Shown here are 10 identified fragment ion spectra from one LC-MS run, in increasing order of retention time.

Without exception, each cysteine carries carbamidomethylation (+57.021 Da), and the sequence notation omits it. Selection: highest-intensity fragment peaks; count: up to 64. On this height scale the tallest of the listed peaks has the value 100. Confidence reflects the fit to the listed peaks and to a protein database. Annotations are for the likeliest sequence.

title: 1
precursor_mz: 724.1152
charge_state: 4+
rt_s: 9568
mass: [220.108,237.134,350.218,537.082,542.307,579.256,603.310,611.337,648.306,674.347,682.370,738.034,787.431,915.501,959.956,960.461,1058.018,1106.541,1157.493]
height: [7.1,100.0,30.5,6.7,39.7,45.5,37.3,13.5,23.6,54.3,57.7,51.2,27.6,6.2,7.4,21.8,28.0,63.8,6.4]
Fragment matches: 237.134 b2, 350.218 b3, 603.310 y5, 611.337 b5, 674.347 y6, 682.370 b6, 738.034 y19^3, 787.431 y7, 915.501 y8, 959.956 y16^2, 1058.018 y18^2, 1106.541 y19^2
Proposed peptide: VHINFAPPVTEYHEDTKQLAAEIDR (90%)
Protein match: Phospholipid/glycerol acyltransferase domain-containing protein (PP_0756, Q88PU2)
Organism: Pseudomonas putida

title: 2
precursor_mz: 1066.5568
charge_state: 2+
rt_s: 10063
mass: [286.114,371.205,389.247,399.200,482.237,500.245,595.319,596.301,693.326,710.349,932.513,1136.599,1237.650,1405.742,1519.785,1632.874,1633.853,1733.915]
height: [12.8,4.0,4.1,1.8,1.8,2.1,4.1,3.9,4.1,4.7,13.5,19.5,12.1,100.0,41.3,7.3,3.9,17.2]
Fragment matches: 286.114 b3, 371.205 a4, 389.247 y3, 399.200 b4, 482.237 b5-18, 500.245 b5, 595.319 b6-18, 596.301 b6-17, 710.349 b7-17, 932.513 y9, 1136.599 y11, 1237.650 y12, 1405.742 y14, 1519.785 y15, 1632.874 y16, 1733.915 y17
Proposed peptide: GNNITLNPATGFGTATNVTLR (90%)
Protein match: LPS-assembly protein LptD (lptD, A5VXJ8)
Organism: Pseudomonas putida

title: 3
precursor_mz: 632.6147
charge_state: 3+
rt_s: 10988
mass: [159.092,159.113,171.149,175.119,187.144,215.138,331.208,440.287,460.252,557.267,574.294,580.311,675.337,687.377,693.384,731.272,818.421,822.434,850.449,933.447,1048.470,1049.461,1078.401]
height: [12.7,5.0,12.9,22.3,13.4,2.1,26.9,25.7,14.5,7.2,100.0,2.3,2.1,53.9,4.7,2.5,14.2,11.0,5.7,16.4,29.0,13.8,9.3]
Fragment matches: 159.092 imm. W, 175.119 y1, 331.208 y3, 460.252 y4, 557.267 y5-17, 574.294 y5, 687.377 y6, 818.421 y7, 933.447 y8, 1048.470 y9
Proposed peptide: WDGATMSVDDMINEGVR (99%)
Protein match: Fumarate hydratase class I (PP_0897, Q88PF3)
Organism: Pseudomonas putida

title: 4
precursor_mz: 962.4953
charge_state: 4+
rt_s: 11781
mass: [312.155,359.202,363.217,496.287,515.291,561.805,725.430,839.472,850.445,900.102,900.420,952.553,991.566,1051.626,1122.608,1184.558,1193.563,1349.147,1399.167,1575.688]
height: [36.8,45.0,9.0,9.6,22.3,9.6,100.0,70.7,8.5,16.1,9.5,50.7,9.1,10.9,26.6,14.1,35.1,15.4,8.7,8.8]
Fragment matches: 312.155 int(PVD), 359.202 y3, 363.217 y7^2, 496.287 b10^2, 515.291 y5, 561.805 b11^2, 725.430 y7, 839.472 y8, 952.553 y9, 991.566 b10, 1051.626 y10, 1122.608 b11, 1184.558 b23-18^2, 1193.563 b23^2, 1349.147 b26^2
Proposed peptide: HGNKGVVSVIMPVEDMPHDANGTPVDVVLNPLGVPSR (90%)
Protein match: DNA-directed RNA polymerase subunit beta (rpoB, Q88QP2)
Organism: Pseudomonas putida

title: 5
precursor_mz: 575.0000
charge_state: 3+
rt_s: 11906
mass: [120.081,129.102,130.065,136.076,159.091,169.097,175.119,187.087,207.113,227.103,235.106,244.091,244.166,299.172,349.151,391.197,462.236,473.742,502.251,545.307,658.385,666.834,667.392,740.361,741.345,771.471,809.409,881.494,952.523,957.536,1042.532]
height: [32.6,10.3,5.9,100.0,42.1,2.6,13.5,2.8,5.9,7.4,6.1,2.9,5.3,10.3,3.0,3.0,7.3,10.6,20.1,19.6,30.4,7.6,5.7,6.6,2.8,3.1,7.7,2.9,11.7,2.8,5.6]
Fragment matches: 175.119 y1, 545.307 y4, 658.385 y5, 667.392 b6, 771.471 y6, 881.494 b8, 952.523 b9, 957.536 y8
Proposed peptide: RIPQATVDALLEQLR (99%)
Protein match: 6,7-dihydropteridine reductase (nfnB, Q88K59)
Organism: Pseudomonas putida

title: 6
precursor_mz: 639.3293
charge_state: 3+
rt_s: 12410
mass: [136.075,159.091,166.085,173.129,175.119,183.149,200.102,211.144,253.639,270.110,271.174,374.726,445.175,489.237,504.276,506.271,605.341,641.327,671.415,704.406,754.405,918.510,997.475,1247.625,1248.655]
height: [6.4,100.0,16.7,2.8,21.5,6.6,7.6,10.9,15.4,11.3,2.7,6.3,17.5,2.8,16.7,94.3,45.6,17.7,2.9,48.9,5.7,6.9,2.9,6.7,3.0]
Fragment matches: 136.075 imm. Y, 159.091 imm. W, 175.119 y1, 183.149 int(PL-28), 211.144 int(PL), 253.639 y4^2, 445.175 int(PTMD), 506.271 y4, 605.341 y5, 641.327 int(PLTPTM), 704.406 y6, 918.510 y8
Proposed peptide: GNWPLTPTMDVVVPYAR (90%)
Protein match: Amidase family protein (PP_2932, Q88IR7)
Organism: Pseudomonas putida

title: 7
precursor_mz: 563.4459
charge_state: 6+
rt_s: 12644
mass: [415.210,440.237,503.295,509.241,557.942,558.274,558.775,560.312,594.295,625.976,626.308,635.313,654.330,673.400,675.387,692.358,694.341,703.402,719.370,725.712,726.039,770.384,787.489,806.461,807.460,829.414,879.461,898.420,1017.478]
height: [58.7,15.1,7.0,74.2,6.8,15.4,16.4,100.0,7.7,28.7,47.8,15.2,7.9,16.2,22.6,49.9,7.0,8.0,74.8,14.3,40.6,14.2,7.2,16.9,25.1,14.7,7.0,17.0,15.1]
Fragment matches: 415.210 y7^2, 509.241 y9^2, 558.775 y10^2, 594.295 y11^2, 625.976 b17^3, 626.308 b17^3+i, 675.387 int(PLVLHD), 692.358 y6, 694.341 y13^2, 725.712 y20^3, 829.414 y7, 1017.478 y9
Proposed peptide: GFLDHGDEAMKPLVLHDIAEAVGMHESTISR (90%)
Protein match: RNA polymerase sigma-54 factor (rpoN, P0A171)
Organism: Pseudomonas putida

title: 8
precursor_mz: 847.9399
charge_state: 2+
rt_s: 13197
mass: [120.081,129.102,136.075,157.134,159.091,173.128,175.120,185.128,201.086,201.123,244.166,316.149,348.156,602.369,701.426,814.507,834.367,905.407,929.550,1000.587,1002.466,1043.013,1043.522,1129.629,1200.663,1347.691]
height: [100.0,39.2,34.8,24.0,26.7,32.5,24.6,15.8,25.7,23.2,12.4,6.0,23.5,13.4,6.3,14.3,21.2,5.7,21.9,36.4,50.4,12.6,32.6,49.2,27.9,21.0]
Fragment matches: 120.081 imm. F, 173.128 int(SL-28), 175.120 y1, 201.086 b2, 201.123 int(SL), 348.156 b3, 602.369 y5, 701.426 y6, 814.507 y7, 929.550 y8, 1000.587 y9, 1129.629 y10, 1200.663 y11
Proposed peptide: EAFFAEADIVSLNLR (99%)
Protein match: D-isomer specific 2-hydroxyacid dehydrogenase family protein (PP_2533, Q88JW4)
Organism: Pseudomonas putida

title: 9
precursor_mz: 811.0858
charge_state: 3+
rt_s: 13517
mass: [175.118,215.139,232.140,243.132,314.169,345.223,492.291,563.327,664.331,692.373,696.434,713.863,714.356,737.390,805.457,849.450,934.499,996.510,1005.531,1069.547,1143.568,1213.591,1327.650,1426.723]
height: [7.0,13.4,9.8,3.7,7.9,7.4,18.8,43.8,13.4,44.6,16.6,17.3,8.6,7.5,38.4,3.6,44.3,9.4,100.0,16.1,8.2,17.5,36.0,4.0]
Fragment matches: 175.118 y1, 215.139 int(EL-28), 232.140 y2, 243.132 int(EL), 314.169 b3, 345.223 y3, 492.291 y4, 563.327 y5, 664.331 b12^2, 692.373 y6, 696.434 b6, 713.863 b13^2, 805.457 y7, 934.499 y8, 1005.531 y9, 1069.547 b9, 1213.591 b11, 1327.650 b12, 1426.723 b13
Proposed peptide: VVDRLLDEESGNVAELEAFIGR (99%)
Protein match: Endoribonuclease G (RNAse G) (rng, Q88PB3)
Organism: Pseudomonas putida

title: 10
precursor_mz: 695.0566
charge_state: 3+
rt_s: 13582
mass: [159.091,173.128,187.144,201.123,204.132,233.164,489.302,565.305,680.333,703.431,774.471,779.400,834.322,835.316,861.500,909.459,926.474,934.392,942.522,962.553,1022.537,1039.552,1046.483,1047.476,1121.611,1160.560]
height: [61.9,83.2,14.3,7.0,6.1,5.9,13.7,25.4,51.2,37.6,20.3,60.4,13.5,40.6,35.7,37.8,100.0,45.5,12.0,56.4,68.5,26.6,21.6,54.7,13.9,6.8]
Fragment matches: 159.091 imm. W, 173.128 a2, 201.123 b2, 204.132 y2, 489.302 y5, 703.431 y7, 774.471 y8, 861.500 y9, 909.459 b9, 962.553 y10, 1022.537 b10, 1121.611 b11
Proposed peptide: SLWSVAHGALVTSATLTALGK (90%)
Protein match: ATP-dependent DNA helicase DinG (dinG, Q88NS9)
Organism: Pseudomonas putida
Probable co-eluting peptide: FRDEGNDVLLFVDNIYR (3+), giving 565.305 y4, 680.333 y5, 779.400 y6, 926.474 y7, 1039.552 y8, 1046.483 b9

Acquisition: The sample was taken from Pseudomonas putida KT2440. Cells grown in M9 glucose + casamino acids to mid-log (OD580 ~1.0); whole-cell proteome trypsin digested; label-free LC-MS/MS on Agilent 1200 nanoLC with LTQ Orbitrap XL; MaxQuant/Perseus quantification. Recorded for this sample: strain: PaW85 (KT2440 isogenic); material: whole cells; genotype: wild type; medium: M9 glucose + casamino acids; time: mid-log phase. Enzymatic digestion was performed using trypsin. The instrument used was LTQ Orbitrap XL.